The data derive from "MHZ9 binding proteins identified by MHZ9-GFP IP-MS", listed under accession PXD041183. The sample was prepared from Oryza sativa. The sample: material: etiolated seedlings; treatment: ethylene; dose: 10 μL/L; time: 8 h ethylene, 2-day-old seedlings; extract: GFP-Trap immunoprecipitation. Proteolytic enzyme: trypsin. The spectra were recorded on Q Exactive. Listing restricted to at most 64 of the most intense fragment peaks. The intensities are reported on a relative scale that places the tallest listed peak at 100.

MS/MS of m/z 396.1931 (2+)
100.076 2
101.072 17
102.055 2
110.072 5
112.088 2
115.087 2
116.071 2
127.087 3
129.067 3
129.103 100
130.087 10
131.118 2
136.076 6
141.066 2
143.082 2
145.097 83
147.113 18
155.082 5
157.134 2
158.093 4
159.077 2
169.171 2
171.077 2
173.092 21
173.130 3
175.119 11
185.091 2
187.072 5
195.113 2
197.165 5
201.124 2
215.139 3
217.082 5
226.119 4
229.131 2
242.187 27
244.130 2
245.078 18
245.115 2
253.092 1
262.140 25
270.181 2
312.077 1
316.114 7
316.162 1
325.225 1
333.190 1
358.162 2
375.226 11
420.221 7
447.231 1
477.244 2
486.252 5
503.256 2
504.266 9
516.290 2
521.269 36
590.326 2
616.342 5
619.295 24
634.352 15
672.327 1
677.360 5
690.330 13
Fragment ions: 147.11 -> y1, 262.14 -> y2, 375.23 -> y3, 504.27 -> y4, 619.30 -> y5, 690.33 -> y6, 173.09 -> b2, 129.10 -> y1-H2O, 130.09 -> y1-NH3, 244.13 -> y2-H2O, 245.12 -> y2-NH3, 486.25 -> y4-H2O, 672.33 -> y6-H2O, 155.08 -> b2-H2O, 145.10 -> a2, 159.08 -> int AD-CO, 187.07 -> int AD, 217.08 -> int DE-CO, 245.08 -> int DE, 316.11 -> int ADE, 358.16 -> int DEL, 102.06 -> immonium E
Match: TADELDK
Match confidence: 99%
Mods: none
Chemical formula: C32H54N8O15
Monoisotopic mass: 790.3709 Da
Error: +1.0 ppm
Explained intensity: 65%
Bonds covered: 6 of 6
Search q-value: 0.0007